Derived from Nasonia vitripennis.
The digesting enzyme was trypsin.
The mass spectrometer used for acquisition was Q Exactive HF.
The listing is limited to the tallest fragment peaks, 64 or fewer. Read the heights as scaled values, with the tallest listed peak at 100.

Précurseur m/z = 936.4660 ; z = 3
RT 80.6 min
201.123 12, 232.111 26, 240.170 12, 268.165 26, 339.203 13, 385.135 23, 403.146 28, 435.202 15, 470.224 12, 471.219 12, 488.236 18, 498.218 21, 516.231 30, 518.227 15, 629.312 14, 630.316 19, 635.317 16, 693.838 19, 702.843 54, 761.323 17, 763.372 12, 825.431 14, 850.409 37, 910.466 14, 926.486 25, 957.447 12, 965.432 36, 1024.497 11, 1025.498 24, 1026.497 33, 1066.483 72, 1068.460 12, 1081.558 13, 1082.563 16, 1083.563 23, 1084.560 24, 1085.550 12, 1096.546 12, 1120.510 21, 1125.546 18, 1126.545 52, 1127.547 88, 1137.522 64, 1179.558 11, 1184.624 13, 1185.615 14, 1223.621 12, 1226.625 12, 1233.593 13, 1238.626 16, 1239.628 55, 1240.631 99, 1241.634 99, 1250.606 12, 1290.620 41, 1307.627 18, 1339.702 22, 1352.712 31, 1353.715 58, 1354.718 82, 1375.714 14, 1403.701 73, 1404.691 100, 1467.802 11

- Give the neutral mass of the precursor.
  Take the m/z, subtract 1.00728, multiply what remains by 3, and you get 2806.376 Da.

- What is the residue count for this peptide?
  Residue count: 25.

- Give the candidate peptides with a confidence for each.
  1. IYEM[+15.9949]GPHLYLGLPGLATDSQTVMER: firm

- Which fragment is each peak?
  435.202: y3, 635.317: y5, 763.372: y6, 850.409: y7, 965.432: y8, 1066.483: y9, 1137.522: y10, 1250.606: y11, 1307.627: y12, 1404.691: y13, 702.843: y13^2, 957.447: b8, 1120.510: b9, 1233.593: b10, 1290.620: b11, 1403.701: b12, 693.838: y13-18^2, 470.224: b8-18^2, 1226.625: b11-64, 1339.702: b12-64, 1375.714: a12, 268.165: int. GLP, 339.203: int. PGLA

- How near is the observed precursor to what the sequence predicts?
  Using the theoretical m/z of 936.4629, one obtains an error of +3.3 ppm.

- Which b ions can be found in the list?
  b8, b9, b10, b11 and b12.